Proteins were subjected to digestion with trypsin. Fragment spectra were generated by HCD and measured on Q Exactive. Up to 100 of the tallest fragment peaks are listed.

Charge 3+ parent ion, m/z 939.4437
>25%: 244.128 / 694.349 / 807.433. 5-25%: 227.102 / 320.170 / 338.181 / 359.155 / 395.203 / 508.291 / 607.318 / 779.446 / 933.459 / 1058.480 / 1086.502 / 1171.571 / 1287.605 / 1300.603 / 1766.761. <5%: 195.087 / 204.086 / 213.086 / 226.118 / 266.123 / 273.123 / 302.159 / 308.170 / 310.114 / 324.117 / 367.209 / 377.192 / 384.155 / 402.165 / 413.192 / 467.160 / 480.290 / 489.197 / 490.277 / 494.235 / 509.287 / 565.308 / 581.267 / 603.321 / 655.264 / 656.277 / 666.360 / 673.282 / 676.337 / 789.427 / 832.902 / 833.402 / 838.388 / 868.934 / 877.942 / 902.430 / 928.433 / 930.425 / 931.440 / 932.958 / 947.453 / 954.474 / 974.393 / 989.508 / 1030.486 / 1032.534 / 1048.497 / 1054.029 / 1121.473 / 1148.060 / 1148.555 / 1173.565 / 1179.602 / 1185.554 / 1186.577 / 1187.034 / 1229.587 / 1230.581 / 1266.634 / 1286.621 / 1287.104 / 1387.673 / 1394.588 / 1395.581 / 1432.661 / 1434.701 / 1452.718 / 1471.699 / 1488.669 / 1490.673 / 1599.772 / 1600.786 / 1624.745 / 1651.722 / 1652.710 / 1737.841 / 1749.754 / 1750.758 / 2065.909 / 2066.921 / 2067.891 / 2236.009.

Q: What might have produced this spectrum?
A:
  LSHGLGEIPQFSWFHQIEMGYDPQ - 0.99

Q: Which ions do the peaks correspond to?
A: {"internal HG": 195.087, "internal DP": 213.086, "y2-H2O": 226.118, "y2-NH3": 227.102, "y2": 244.128, "internal HQ": 266.123, "internal HGL": 308.170, "b3-H2O": 320.170, "b3": 338.181, "y3": 359.155, "a4": 367.209, "b4-H2O": 377.192, "b4": 395.203, "internal FHQ": 413.192, "internal MGYD": 467.160, "a5": 480.290, "b5-H2O": 490.277, "b5": 508.291, "b6": 565.308, "a7": 666.360, "b7-H2O": 676.337, "b7": 694.349, "b8-H2O": 789.427, "b8": 807.433, "b15++": 868.934, "b16++": 932.958, "b16++ isotope": 933.459, "b17++": 989.508, "b10": 1032.534, "b18++": 1054.029, "b20++": 1148.060, "b20++ isotope": 1148.555, "b11": 1179.602, "b21++": 1229.587, "b12": 1266.634, "b22++": 1287.104, "b22++ isotope": 1287.605, "b13-H2O": 1434.701, "b13": 1452.718, "b14": 1599.772, "b14 isotope": 1600.786, "y14-H2O": 1766.761}

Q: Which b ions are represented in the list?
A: b3, b4, b5, b6, b7, b8, b10, b11, b12, b13, b14, b15, b16, b17, b18, b20, b21 and b22.

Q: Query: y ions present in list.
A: y2 and y3.